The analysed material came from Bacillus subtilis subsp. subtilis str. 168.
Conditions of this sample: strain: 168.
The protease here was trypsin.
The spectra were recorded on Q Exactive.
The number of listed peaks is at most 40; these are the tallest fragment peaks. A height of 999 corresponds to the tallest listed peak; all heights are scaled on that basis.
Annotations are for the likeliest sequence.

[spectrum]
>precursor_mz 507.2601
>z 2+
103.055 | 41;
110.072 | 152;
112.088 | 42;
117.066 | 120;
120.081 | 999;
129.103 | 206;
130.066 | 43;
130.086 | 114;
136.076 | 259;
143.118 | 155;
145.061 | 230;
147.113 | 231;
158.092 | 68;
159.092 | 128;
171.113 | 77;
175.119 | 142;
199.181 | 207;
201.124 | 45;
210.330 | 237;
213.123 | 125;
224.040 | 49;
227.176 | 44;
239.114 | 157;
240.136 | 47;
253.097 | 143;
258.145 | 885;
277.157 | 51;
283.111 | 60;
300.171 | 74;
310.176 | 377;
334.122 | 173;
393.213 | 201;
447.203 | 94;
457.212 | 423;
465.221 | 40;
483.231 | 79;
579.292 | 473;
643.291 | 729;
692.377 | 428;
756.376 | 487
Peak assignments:
147.113  y1
310.176  y2
457.212  y3
643.291  y4
756.376  y5
145.061  b2
258.145  b3
129.103  y1-H2O
130.086  y1-NH3
393.213  y3-CH4SO
579.292  y4-CH4SO
692.377  y5-CH4SO
240.136  b3-H2O
117.066  a2
143.118  internal GL-CO
171.113  internal GL
199.181  internal LL-CO
227.176  internal LL
300.171  internal LW
334.122  internal WM[+15.9949]
447.203  internal LWM[+15.9949]
136.076  immonium Y
159.092  immonium W
Proposed peptide: SGLLWM[+15.9949]YK - 99%
Elemental formula: C48H72N10O12S; Precursor error: +0.5 ppm; Intensity explained: 71%; Bonds covered: 6 of 7; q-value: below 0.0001; From protein: NADH dehydrogenase-like protein YutJ (yutJ, O32117); Position in protein: 344-351; Observed mass: 1012.506 Da; Residues the ladder does not order: S1-G2